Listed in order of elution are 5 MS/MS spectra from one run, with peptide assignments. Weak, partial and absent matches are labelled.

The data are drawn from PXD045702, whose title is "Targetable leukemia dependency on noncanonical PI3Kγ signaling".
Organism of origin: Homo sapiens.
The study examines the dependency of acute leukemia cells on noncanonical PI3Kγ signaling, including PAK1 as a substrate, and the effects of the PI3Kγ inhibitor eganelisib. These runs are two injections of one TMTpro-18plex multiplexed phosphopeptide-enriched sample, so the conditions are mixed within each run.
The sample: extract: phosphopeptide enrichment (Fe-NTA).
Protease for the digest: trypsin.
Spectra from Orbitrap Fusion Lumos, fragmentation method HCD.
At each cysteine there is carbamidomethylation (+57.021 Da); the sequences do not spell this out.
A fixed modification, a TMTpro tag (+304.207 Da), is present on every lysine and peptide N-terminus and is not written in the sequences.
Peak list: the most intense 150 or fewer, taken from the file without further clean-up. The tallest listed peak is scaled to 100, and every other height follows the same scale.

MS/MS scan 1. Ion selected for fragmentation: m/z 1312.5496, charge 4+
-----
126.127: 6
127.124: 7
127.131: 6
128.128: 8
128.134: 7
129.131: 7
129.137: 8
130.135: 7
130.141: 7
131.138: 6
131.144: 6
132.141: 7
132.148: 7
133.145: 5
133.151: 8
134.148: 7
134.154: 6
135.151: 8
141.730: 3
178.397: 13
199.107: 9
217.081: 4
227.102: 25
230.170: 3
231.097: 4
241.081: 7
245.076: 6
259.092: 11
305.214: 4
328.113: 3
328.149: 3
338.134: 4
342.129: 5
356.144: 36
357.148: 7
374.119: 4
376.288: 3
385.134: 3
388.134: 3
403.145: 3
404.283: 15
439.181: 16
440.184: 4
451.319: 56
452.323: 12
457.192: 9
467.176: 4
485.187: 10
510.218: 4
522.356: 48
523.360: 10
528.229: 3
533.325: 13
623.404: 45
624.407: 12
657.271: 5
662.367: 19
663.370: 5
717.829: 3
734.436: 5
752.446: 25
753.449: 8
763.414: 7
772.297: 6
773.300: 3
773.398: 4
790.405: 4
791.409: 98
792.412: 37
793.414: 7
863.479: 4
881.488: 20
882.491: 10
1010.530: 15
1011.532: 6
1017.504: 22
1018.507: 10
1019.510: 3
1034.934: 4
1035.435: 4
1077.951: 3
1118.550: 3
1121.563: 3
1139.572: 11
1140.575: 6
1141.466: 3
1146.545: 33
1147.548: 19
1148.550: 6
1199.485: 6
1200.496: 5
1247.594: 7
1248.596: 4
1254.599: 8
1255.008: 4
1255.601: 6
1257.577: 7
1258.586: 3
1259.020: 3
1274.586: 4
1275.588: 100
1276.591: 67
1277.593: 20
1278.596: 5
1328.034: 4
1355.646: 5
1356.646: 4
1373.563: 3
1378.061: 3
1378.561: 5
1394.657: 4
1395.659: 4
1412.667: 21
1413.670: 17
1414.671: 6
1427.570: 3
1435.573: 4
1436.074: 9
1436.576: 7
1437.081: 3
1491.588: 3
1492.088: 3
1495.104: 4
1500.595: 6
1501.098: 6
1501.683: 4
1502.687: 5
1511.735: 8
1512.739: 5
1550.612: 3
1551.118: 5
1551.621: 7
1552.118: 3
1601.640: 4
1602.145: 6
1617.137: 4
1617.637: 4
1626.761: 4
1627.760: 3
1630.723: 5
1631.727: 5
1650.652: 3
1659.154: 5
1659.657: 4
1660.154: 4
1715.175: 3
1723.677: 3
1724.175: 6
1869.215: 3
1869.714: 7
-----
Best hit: VEEEPEEEPEETAEDTTEDTEQDEDEEMDVGTDEEEETAK and a sodium ion in place of a proton (+21.982 Da), position not fixed by the fragments
Estimated confidence: 0.90
Protein's organism: Homo sapiens
Assignments:
- reporter ion, 126.127
- reporter ion, 127.124
- reporter ion, 127.131
- reporter ion, 128.128
- reporter ion, 128.134
- reporter ion, 129.131
- reporter ion, 129.137
- reporter ion, 130.135
- reporter ion, 130.141
- reporter ion, 131.138
- reporter ion, 131.144
- reporter ion, 132.141
- reporter ion, 132.148
- reporter ion, 133.145
- reporter ion, 133.151
- reporter ion, 134.148
- reporter ion, 134.154
- reporter ion, 135.151
- internal-EP-CO, 199.107
- internal-DT, 217.081
- internal-EP, 227.102
- internal-ET, 231.097
- internal-EE-H2O, 241.081
- internal-ED, 245.076
- internal-EE, 259.092
- tag ion, 305.214
- internal-EEP-H2O, 338.134
- internal-EEP, 356.144
- internal-EEP iso1, 357.148
- internal-DEE, 374.119
- a1, 376.288
- internal-EEE, 388.134
- internal-GTDE, 403.145
- b1, 404.283
- y1, 451.319
- y1 iso1, 452.323
- internal-PEET, 457.192
- internal-EEEP, 485.187
- y2, 522.356
- y2 iso1, 523.360
- internal-PEETA, 528.229
- b2, 533.325
- y3, 623.404
- y3 iso1, 624.407
- internal-PEETAE, 657.271
- b3, 662.367
- b3 iso1, 663.370
- y4-H2O, 734.436
- y4, 752.446
- y4 iso1, 753.449
- a4, 763.414
- b4-H2O, 773.398
- b4, 791.409
- b4 iso1, 792.412
- b4 iso2, 793.414
- y5-H2O, 863.479
- y5, 881.488
- y5 iso1, 882.491
- y6, 1010.530
- y6 iso1, 1011.532
- b6, 1017.504
- b6 iso1, 1018.507
- b6 iso2, 1019.510
- a7, 1118.550
- y7-H2O, 1121.563
- y7, 1139.572
- y7 iso1, 1140.575
- y17²⁺, 1141.466
- b7, 1146.545
- b7 iso1, 1147.548
- b7 iso2, 1148.550
- a8, 1247.594
- a8 iso1, 1248.596
- y8, 1254.599
- y8 iso1, 1255.601
- b8-H2O, 1257.577
- b8-H2O iso1, 1258.586
- b8, 1275.588
- b8 iso1, 1276.591
- b8 iso2, 1277.593
- b8 iso3, 1278.596
- y9, 1355.646
- y9 iso1, 1356.646
- y21²⁺, 1378.061
- y21²⁺ iso1, 1378.561
- y10-H2O, 1394.657
- y10-H2O iso1, 1395.659
- y10, 1412.667
- y10 iso1, 1413.670
- y10 iso2, 1414.671
- y22²⁺, 1435.573
- y22²⁺ iso1, 1436.074
- y22²⁺ iso2, 1436.576
- y22²⁺ iso3, 1437.081
- y23-NH3²⁺, 1491.588
- y23-NH3²⁺ iso1, 1492.088
- b10, 1501.683
- b10 iso1, 1502.687
- y11, 1511.735
- y11 iso1, 1512.739
- y24²⁺, 1550.612
- y24²⁺ iso1, 1551.118
- y24²⁺ iso2, 1551.621
- y24²⁺ iso3, 1552.118
- y12, 1626.761
- y12 iso1, 1627.760
- b11, 1630.723
- b11 iso1, 1631.727

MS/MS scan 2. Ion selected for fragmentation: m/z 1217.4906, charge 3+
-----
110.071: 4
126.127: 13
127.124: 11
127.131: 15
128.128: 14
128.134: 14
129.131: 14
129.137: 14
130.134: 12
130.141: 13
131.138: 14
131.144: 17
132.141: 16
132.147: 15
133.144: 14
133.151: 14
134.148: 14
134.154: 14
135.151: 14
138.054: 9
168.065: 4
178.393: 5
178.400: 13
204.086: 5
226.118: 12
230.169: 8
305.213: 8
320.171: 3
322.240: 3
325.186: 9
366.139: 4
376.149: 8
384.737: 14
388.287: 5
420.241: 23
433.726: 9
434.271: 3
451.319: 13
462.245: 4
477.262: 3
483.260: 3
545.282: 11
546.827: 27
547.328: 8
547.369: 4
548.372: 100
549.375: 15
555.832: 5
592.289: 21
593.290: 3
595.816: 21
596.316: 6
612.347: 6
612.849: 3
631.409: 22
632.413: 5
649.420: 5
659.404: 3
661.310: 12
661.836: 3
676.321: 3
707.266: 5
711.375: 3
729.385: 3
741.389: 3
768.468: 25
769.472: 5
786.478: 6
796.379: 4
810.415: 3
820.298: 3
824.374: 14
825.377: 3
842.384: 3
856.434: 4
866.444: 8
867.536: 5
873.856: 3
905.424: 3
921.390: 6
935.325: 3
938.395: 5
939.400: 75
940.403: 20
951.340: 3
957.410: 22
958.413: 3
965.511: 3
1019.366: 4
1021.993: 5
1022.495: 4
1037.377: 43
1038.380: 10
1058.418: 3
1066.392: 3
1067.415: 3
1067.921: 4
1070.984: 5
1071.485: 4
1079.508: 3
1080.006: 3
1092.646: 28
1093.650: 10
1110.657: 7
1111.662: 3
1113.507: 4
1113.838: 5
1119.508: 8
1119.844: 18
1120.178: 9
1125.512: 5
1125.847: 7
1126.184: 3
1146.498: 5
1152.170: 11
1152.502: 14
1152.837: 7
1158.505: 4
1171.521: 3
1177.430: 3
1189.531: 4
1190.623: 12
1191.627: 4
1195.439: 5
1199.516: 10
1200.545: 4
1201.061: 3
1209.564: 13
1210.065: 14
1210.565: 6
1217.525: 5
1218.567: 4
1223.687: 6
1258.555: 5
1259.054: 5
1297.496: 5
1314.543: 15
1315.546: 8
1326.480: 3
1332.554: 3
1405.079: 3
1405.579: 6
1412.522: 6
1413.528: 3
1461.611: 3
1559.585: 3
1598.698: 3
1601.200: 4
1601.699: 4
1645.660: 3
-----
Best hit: DGDS[Phospho]YDPYDFS[Phospho]DTEEEMPQVHT[Phospho]PK
Estimated confidence: 0.95
Mass error: +2.2 ppm; Explained intensity: 71%; Protein's organism: Homo sapiens
Assignments:
- imm(H), 110.071
- reporter ion, 126.127
- reporter ion, 127.124
- reporter ion, 127.131
- reporter ion, 128.128
- reporter ion, 128.134
- reporter ion, 129.131
- reporter ion, 129.137
- reporter ion, 130.134
- reporter ion, 130.141
- reporter ion, 131.138
- reporter ion, 131.144
- reporter ion, 132.141
- reporter ion, 132.147
- reporter ion, 133.144
- reporter ion, 133.151
- reporter ion, 134.148
- reporter ion, 134.154
- reporter ion, 135.151
- internal-PQ, 226.118
- tag ion, 305.213
- internal-PQV, 325.186
- internal-YDP, 376.149
- y4-H3PO4²⁺, 384.737
- b1, 420.241
- y4²⁺, 433.726
- y5-H3PO4²⁺, 434.271
- y1, 451.319
- internal-PQVH, 462.245
- b2, 477.262
- y5²⁺, 483.260
- y7-H3PO4²⁺, 546.827
- y7-H3PO4²⁺ iso1, 547.328
- y2, 548.372
- y2 iso1, 549.375
- b3, 592.289
- b3 iso1, 593.290
- y7²⁺, 595.816
- y7²⁺ iso1, 596.316
- y8-H3PO4²⁺, 612.347
- y8-H3PO4²⁺ iso1, 612.849
- y3-H3PO4, 631.409
- y3-H3PO4 iso1, 632.413
- b4-H3PO4, 661.310
- y3-H2O, 711.375
- y3, 729.385
- y10-H3PO4²⁺, 741.389
- y4-H3PO4, 768.468
- y4-H3PO4 iso1, 769.472
- b5-H3PO4, 824.374
- b5-H3PO4 iso1, 825.377
- y12-H3PO4²⁺, 856.434
- y4, 866.444
- y5-H3PO4, 867.536
- y12²⁺, 905.424
- b6-H3PO4, 939.400
- b6-H3PO4 iso1, 940.403
- y5, 965.511
- b6-H2O, 1019.366
- b6, 1037.377
- b6 iso1, 1038.380
- y15-H3PO4²⁺, 1070.984
- y15-H3PO4²⁺ iso1, 1071.485
- y7-H3PO4, 1092.646
- y7-H3PO4 iso1, 1093.650
- y7, 1190.623
- y7 iso1, 1191.627
- b8-H3PO4, 1199.516
- y8-H3PO4, 1223.687
- y18-H3PO4²⁺, 1258.555
- y18-H3PO4²⁺ iso1, 1259.054
- b8, 1297.496
- b9-H3PO4, 1314.543
- b9-H3PO4 iso1, 1315.546
- b9, 1412.522
- b9 iso1, 1413.528
- b10-H3PO4, 1461.611
- b10, 1559.585

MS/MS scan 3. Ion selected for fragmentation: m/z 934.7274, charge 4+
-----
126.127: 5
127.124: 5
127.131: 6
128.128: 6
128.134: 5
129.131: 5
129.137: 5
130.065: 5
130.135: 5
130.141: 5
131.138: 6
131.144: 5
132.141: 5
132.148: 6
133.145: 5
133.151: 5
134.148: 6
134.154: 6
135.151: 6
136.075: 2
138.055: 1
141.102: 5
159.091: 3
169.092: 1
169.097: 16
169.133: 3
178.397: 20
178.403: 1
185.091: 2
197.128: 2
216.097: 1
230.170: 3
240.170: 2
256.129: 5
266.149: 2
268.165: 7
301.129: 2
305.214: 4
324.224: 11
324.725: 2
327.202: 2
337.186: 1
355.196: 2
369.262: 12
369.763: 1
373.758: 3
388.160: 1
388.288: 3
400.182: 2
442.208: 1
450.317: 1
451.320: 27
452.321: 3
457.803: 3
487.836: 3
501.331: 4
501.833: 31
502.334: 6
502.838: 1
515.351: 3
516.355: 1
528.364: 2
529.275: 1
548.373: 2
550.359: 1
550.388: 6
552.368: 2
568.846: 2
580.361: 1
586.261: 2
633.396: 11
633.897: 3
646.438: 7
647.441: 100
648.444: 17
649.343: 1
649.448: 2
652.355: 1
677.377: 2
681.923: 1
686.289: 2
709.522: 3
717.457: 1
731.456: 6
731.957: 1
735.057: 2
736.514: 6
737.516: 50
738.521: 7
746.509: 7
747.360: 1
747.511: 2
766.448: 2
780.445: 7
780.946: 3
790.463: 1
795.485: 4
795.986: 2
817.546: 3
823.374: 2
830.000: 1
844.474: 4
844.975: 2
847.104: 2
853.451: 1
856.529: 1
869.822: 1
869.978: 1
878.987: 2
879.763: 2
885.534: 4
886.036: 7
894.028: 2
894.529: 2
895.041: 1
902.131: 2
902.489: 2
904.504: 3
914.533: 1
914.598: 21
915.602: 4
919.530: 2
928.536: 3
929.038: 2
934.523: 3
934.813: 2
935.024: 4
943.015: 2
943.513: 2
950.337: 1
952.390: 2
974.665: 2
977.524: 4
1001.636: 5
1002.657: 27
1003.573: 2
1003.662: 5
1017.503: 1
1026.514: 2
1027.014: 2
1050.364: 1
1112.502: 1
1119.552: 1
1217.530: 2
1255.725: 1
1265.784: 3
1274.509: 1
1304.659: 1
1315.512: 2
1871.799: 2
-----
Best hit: KPPAPPS[Phospho]PVQS[Phospho]QS[Phospho]PSTNWSPAVPVK
Estimated confidence: 0.85
Mass error: +2.9 ppm; Explained intensity: 77%; Protein's organism: Homo sapiens
Assignments:
- reporter ion, 126.127
- reporter ion, 127.124
- reporter ion, 127.131
- reporter ion, 128.128
- reporter ion, 128.134
- reporter ion, 129.131
- reporter ion, 129.137
- reporter ion, 130.135
- reporter ion, 130.141
- reporter ion, 131.138
- reporter ion, 131.144
- reporter ion, 132.141
- reporter ion, 132.148
- reporter ion, 133.145
- reporter ion, 133.151
- reporter ion, 134.148
- reporter ion, 134.154
- reporter ion, 135.151
- internal-PA-CO, 141.102
- imm(W), 159.091
- internal-PA, 169.097
- internal-PV-CO, 169.133
- internal-PS, 185.091
- internal-PV, 197.128
- internal-TN, 216.097
- internal-SPA, 256.129
- internal-PPA, 266.149
- internal-PAV, 268.165
- internal-NW, 301.129
- tag ion, 305.214
- y3²⁺, 324.224
- y3²⁺ iso1, 324.725
- internal-SPAV, 355.196
- b1²⁺, 369.262
- b1²⁺ iso1, 369.763
- y4²⁺, 373.758
- internal-NWS, 388.160
- internal-PSTN, 400.182
- internal-WSPA, 442.208
- y1, 451.320
- y1 iso1, 452.321
- y6²⁺, 457.803
- b4²⁺, 501.833
- b4²⁺ iso1, 502.334
- b4²⁺ iso2, 502.838
- b5²⁺, 550.359
- y2, 550.388
- internal-PSTNW, 586.261
- b7-H3PO4²⁺, 633.396
- b7-H3PO4²⁺ iso1, 633.897
- y3, 647.441
- y3 iso1, 648.444
- y3 iso2, 649.448
- b8-H3PO4²⁺, 681.923
- internal-PPS[Phospho]PVQ, 686.289
- a1, 709.522
- b9-H3PO4²⁺, 731.456
- b9-H3PO4²⁺ iso1, 731.957
- b1, 737.516
- b1 iso1, 738.521
- y4, 746.509
- y4 iso1, 747.511
- b9²⁺, 780.445
- b9²⁺ iso1, 780.946
- b10-H3PO4²⁺, 795.485
- b10-H3PO4²⁺ iso1, 795.986
- y5, 817.546
- b10²⁺, 844.474
- b10²⁺ iso1, 844.975
- b11-H3PO4²⁺, 878.987
- y6, 914.598
- y6 iso1, 915.602
- b12-H3PO4²⁺, 943.015
- b12-H3PO4²⁺ iso1, 943.513
- a4, 974.665
- y7, 1001.636
- b4, 1002.657
- b4 iso1, 1003.662
- b13-H3PO4²⁺, 1026.514
- b13-H3PO4²⁺ iso1, 1027.014
- b7-H3PO4, 1265.784

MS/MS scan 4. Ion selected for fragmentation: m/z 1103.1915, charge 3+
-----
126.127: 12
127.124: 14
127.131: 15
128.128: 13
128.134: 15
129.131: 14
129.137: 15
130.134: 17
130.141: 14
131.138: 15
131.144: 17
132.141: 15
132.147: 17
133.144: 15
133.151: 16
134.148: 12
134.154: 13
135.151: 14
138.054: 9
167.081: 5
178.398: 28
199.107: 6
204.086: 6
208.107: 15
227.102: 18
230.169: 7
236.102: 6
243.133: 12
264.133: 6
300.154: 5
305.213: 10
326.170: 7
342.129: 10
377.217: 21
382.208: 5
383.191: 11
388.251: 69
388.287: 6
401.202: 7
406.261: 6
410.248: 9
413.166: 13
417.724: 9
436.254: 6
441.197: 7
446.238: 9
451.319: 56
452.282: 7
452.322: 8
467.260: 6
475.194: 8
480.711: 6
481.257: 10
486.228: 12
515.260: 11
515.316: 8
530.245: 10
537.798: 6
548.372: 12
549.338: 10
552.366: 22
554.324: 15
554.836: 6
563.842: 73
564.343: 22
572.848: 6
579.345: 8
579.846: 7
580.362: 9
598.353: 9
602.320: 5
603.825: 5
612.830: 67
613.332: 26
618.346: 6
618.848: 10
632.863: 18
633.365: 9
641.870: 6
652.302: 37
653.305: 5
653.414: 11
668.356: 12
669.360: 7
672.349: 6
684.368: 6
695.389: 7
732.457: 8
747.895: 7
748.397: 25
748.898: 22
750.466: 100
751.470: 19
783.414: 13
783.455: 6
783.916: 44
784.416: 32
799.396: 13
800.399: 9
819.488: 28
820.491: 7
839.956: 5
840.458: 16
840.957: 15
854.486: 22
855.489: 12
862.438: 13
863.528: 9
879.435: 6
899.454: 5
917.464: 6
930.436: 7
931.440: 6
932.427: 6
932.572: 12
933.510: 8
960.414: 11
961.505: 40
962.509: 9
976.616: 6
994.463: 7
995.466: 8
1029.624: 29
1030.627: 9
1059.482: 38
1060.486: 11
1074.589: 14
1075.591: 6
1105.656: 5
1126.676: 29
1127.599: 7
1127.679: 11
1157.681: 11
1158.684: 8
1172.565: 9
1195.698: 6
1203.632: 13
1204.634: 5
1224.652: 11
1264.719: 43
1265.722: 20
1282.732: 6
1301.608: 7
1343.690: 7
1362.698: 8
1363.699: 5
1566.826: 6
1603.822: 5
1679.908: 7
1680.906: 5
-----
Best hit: T[Phospho]PS[Phospho]PLVLEGTIEQSS[Phospho]PPLS[Phospho]PTTK
Estimated confidence: 0.60
Alternative assignments: T[Phospho]PS[Phospho]PLVLEGTIEQS[Phospho]SPPLS[Phospho]PTTK, 0.20; T[Phospho]PS[Phospho]PLVLEGT[Phospho]IEQSSPPLS[Phospho]PTTK, 0.20
Positional isomers that this scan does not fully resolve.
Protein's organism: Homo sapiens
Assignments for the leading candidate:
- reporter ion, 126.127
- reporter ion, 127.124
- reporter ion, 127.131
- reporter ion, 128.128
- reporter ion, 128.134
- reporter ion, 129.131
- reporter ion, 129.137
- reporter ion, 130.134
- reporter ion, 130.141
- reporter ion, 131.138
- reporter ion, 131.144
- reporter ion, 132.141
- reporter ion, 132.147
- reporter ion, 133.144
- reporter ion, 133.151
- reporter ion, 134.148
- reporter ion, 134.154
- reporter ion, 135.151
- internal-PT, 199.107
- internal-LE, 243.133
- internal-LEG, 300.154
- tag ion, 305.213
- internal-LEGT, 401.202
- y5-H3PO4²⁺, 410.248
- y1, 451.319
- y1 iso1, 452.322
- internal-PS[Phospho]PL, 475.194
- b1, 486.228
- y7-H3PO4²⁺, 515.316
- y2, 552.366
- y8-H3PO4²⁺, 563.842
- y8-H3PO4²⁺ iso1, 564.343
- y8-H2O²⁺, 603.825
- y8²⁺, 612.830
- y8²⁺ iso1, 613.332
- b3-H3PO4, 652.302
- b3-H3PO4 iso1, 653.305
- y3, 653.414
- y4-H2O, 732.457
- y4, 750.466
- y4 iso1, 751.470
- y5-H3PO4, 819.488
- y5-H3PO4 iso1, 820.491
- b5-H3PO4, 862.438
- y5-H2O, 899.454
- y5, 917.464
- y6-H3PO4, 932.572
- b5, 960.414
- b6-H3PO4, 961.505
- b6-H3PO4 iso1, 962.509
- y15-NH3²⁺, 995.466
- y7-H3PO4, 1029.624
- y7-H3PO4 iso1, 1030.627
- b6, 1059.482
- b6 iso1, 1060.486
- b7-H3PO4, 1074.589
- b7-H3PO4 iso1, 1075.591
- y8-H3PO4, 1126.676
- y7, 1127.599
- y8-H3PO4 iso1, 1127.679
- b7, 1172.565
- b8-H3PO4, 1203.632
- b8-H3PO4 iso1, 1204.634
- y8, 1224.652
- b8, 1301.608
- b12-H3PO4, 1603.822

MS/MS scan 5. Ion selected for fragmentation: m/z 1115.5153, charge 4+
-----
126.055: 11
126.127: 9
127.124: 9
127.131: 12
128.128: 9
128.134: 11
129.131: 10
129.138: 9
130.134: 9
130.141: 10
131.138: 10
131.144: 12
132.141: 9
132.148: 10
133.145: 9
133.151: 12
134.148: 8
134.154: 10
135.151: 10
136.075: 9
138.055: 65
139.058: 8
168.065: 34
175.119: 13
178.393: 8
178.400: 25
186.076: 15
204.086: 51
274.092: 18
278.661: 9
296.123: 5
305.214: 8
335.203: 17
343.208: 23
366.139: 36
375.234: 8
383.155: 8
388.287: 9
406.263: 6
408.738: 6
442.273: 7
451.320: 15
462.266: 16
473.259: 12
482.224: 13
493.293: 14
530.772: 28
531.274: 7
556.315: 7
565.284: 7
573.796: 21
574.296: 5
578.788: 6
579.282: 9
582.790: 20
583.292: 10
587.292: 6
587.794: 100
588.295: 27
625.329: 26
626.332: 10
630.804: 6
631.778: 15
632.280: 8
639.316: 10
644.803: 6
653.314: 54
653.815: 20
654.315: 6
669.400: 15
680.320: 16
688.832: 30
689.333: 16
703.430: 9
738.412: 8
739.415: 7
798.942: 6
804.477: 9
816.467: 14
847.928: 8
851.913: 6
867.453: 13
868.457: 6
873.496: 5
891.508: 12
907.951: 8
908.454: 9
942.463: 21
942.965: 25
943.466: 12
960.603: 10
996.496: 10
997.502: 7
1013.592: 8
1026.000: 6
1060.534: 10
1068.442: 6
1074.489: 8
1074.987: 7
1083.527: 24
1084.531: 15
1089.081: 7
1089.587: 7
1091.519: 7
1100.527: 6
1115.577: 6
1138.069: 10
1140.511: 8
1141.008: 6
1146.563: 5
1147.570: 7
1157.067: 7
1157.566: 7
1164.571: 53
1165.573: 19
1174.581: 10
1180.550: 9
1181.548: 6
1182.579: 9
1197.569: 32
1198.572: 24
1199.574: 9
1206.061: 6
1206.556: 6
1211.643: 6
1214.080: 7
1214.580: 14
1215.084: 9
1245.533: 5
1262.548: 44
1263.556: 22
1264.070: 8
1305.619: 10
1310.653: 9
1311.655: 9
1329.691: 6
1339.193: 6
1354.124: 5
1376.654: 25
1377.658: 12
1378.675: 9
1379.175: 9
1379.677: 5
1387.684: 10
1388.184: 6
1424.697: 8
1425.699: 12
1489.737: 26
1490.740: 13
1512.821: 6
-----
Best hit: HNLFEDNMALPSES[Phospho]VS[Phospho]SLTDLKPPTGSNQAS[Phospho]PAR
Estimated confidence: 0.10
Alternative assignments: HNLFEDNMALPS[Phospho]ES[Phospho]VSSLTDLKPPTGSNQAS[Phospho]PAR, 0.10; HNLFEDNMALPS[Phospho]ESVS[Phospho]SLTDLKPPTGSNQAS[Phospho]PAR, 0.10; HNLFEDNMALPSESVS[Phospho]S[Phospho]LTDLKPPTGSNQAS[Phospho]PAR, 0.10
Positional isomers that this scan does not fully resolve.
Assignments for the leading candidate:
- reporter ion, 126.127
- reporter ion, 127.124
- reporter ion, 127.131
- reporter ion, 128.128
- reporter ion, 128.134
- reporter ion, 129.131
- reporter ion, 129.138
- reporter ion, 130.134
- reporter ion, 130.141
- reporter ion, 131.138
- reporter ion, 131.144
- reporter ion, 132.141
- reporter ion, 132.148
- reporter ion, 133.145
- reporter ion, 133.151
- reporter ion, 134.148
- reporter ion, 134.154
- reporter ion, 135.151
- y1, 175.119
- b2²⁺, 278.661
- tag ion, 305.214
- b3²⁺, 335.203
- y3, 343.208
- b4²⁺, 408.738
- b1, 442.273
- b5²⁺, 473.259
- b6²⁺, 530.772
- b6²⁺ iso1, 531.274
- b2, 556.315
- b7-H2O²⁺, 578.788
- b7-NH3²⁺, 579.282
- y12-H3PO4²⁺, 582.790
- y12-H3PO4²⁺ iso1, 583.292
- b7²⁺, 587.794
- b7²⁺ iso1, 588.295
- y12²⁺, 631.778
- y12²⁺ iso1, 632.280
- b8-NH3²⁺, 644.803
- b8²⁺, 653.314
- b8²⁺ iso1, 653.815
- b8²⁺ iso2, 654.315
- b3, 669.400
- b9-NH3²⁺, 680.320
- b9²⁺, 688.832
- b9²⁺ iso1, 689.333
- y13-H3PO4²⁺, 798.942
- b4, 816.467
- y13²⁺, 847.928
- b6, 1060.534
- y10, 1068.442
- y12-H3PO4, 1164.571
- y12-H3PO4 iso1, 1165.573
- b7, 1174.581
- y12-NH3, 1245.533
- y12, 1262.548
- y12 iso1, 1263.556
- b8, 1305.619
- b9, 1376.654
- b9 iso1, 1377.658
- b10, 1489.737
- b10 iso1, 1490.740